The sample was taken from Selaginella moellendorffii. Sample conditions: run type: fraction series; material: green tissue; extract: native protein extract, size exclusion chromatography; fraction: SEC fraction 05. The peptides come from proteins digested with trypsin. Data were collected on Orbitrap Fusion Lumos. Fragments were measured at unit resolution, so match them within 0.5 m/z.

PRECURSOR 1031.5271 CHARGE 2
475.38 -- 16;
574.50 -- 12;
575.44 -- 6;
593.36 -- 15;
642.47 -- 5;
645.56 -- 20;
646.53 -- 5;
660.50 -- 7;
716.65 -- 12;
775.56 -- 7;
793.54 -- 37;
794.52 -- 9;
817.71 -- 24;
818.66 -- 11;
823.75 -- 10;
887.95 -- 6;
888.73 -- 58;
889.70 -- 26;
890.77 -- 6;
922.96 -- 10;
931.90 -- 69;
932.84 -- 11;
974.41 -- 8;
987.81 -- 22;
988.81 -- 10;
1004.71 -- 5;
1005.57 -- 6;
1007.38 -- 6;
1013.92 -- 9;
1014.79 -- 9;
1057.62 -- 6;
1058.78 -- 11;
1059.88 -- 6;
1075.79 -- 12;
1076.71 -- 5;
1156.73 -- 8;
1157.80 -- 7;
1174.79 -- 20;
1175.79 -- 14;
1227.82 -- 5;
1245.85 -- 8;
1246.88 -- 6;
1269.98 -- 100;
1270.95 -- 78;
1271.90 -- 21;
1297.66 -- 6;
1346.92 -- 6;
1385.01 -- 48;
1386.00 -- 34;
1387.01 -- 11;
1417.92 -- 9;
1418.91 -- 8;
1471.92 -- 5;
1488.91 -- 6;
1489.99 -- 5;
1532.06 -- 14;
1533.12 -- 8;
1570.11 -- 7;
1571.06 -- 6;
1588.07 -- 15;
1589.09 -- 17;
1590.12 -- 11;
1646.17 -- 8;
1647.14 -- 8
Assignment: TVSEGGFDPNAVATAAVLQSK, 99%
Mods: none
Elemental formula: C89H144N24O32
Theoretical neutral mass: 2061.0378 Da
Share of listed intensity explained: 85%
Measured neutral mass: 2061.040 Da
Fragment annotation: y4 at 475.38 | y5 at 574.50 | y6 at 645.56 | y7 at 716.65 | y8 at 817.71 | y9 at 888.73 | y10 at 987.81 | y11 at 1058.78 | y13 at 1269.98 | y14 at 1385.01 | y15 at 1532.06 | y16 at 1589.09 | y17 at 1646.17 | y17^2 at 823.75 | y19^2 at 931.90 | b8 at 793.54 | b10 at 1004.71 | b11 at 1075.79 | b12 at 1174.79 | b13 at 1245.85 | b14 at 1346.92 | b15 at 1417.92 | b16 at 1488.91 | b17 at 1588.07 | b7-H2O at 660.50 | b8-H2O at 775.56 | b11-H2O at 1057.62 | b12-H2O at 1156.73 | b13-H2O at 1227.82 | b16-NH3 at 1471.92 | b17-H2O at 1570.11 | y6 isotope at 646.53 | b8 isotope at 794.52 | y8 isotope at 818.66 | y9 isotope at 889.70 | y10 isotope at 988.81 | y11 isotope at 1059.88 | b11 isotope at 1076.71 | b12 isotope at 1175.79 | b13 isotope at 1246.88 | y13 isotope at 1270.95 | y14 isotope at 1386.00 | b15 isotope at 1418.91 | b16 isotope at 1489.99 | y15 isotope at 1533.12 | y16 isotope at 1590.12 | y17 isotope at 1647.14